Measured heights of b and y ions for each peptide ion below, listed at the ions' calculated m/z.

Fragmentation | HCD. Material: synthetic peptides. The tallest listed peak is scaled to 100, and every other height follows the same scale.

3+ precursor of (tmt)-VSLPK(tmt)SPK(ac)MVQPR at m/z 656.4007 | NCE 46
175.12/39 [y1]
272.17/52 [y2]
329.24/82 [b1]
416.27/100 [b2]
492.34/17 [b5²⁺]
499.30/14 [y4]
529.35/44 [b3]
535.85/16 [b6²⁺]
630.34/12 [y5]
669.43/18 [b8²⁺]
719.92/10 [y10²⁺]
734.95/3 [b9²⁺]
800.44/5 [y6]
897.50/21 [y7]
984.53/11 [y8]
1438.84/4 [y10]

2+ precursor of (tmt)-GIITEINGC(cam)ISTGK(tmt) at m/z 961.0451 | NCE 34
287.19/37 [b1]
376.28/100 [y1]
400.28/74 [b2]
433.30/48 [y2]
513.36/51 [b3]
534.34/28 [y3]
614.41/43 [b4]
621.38/60 [y4]
743.45/82 [b5]
856.53/42 [b6]
951.51/28 [y7]
1065.56/58 [y8]
1408.73/30 [y11]
1521.81/28 [y12]

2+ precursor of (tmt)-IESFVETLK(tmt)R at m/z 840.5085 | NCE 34
175.12/65 [y1]
343.25/81 [b1]
472.30/80 [b2]
559.33/31 [b3]
604.86/39 [y8²⁺]
706.40/47 [b4]
746.51/57 [y4]
753.45/46 [b9²⁺]
805.47/22 [b5]
875.55/29 [y5]
934.51/38 [b6]
974.62/26 [y6]
1035.56/10 [b7]
1121.69/38 [y7]
1208.72/78 [y8]
1337.76/100 [y9]
1505.90/38 [b9]

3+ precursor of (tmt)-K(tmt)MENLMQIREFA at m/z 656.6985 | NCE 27
237.12/16 [y2]
294.22/23 [b1²⁺]
359.74/20 [b2²⁺]
382.21/5 [y6²⁺]
424.26/75 [b3²⁺]
481.28/52 [b4²⁺]
537.82/75 [b5²⁺]
603.34/72 [b6²⁺]
635.35/86 [y5]
667.37/100 [b7²⁺]
723.91/21 [b8²⁺]
763.41/25 [y6]
894.45/31 [y7]
1007.53/15 [y8]
1121.58/25 [y9]

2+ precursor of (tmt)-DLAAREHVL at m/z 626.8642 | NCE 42
132.10/2 [y1]
231.17/14 [y2]
345.20/100 [b1]
368.23/26 [y3]
378.73/36 [b5²⁺]
443.25/29 [b6²⁺]
458.28/42 [b2]
497.27/7 [y4]
511.78/58 [b7²⁺]
529.32/68 [b3]
561.32/13 [b8²⁺]
600.36/48 [b4]
653.37/9 [y5]
724.41/7 [y6]
756.46/4 [b5]
795.45/34 [y7]
885.50/5 [b6]
908.53/73 [y8]
1022.56/3 [b7]

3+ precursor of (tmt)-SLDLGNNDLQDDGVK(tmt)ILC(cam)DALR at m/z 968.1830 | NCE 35
175.12/41 [y1]
288.20/6 [y2]
317.20/21 [b1]
359.24/75 [y3]
430.29/17 [b2]
474.27/5 [y4]
545.31/95 [b3]
609.37/7 [y8²⁺]
634.30/9 [y5]
658.40/22 [b4]
687.41/100 [y10²⁺]
715.42/12 [b5]
744.92/40 [y11²⁺]
747.38/15 [y6]
802.44/7 [y12²⁺]
829.46/13 [b6]
860.47/17 [y7]
866.47/6 [y13²⁺]
923.01/32 [y14²⁺]
943.50/7 [b7]
980.52/6 [y15²⁺]
1022.04/9 [b15²⁺]
1037.54/3 [y16²⁺]
1058.53/43 [b8]
1078.58/5 [b16²⁺]
1123.08/7 [y18²⁺]
1135.13/7 [b17²⁺]
1171.62/13 [b9]
1179.62/18 [y19²⁺]
1217.72/16 [y8]
1237.13/3 [y20²⁺]
1272.65/16 [b19²⁺]
1293.67/4 [y21²⁺]
1299.67/10 [b10]
1364.71/13 [b21²⁺]
1414.70/15 [b11]
1488.84/5 [y11]
1529.73/17 [b12]
1603.87/5 [y12]

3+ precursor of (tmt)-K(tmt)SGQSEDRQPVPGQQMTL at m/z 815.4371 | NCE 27
132.10/1 [y1]
233.15/11 [y2]
364.19/3 [y3]
430.27/1 [b4²⁺]
492.25/3 [y4]
538.31/3 [b6²⁺]
595.82/10 [b7²⁺]
673.88/3 [b8²⁺]
737.90/8 [b9²⁺]
774.38/36 [y7]
786.43/5 [b10²⁺]
835.96/100 [b11²⁺]
884.49/2 [b12²⁺]
913.00/4 [b13²⁺]
977.03/16 [b14²⁺]
1041.06/16 [b15²⁺]
1098.56/1 [y10]
1106.58/11 [b16²⁺]
1190.64/2 [b7]
1254.66/3 [y11]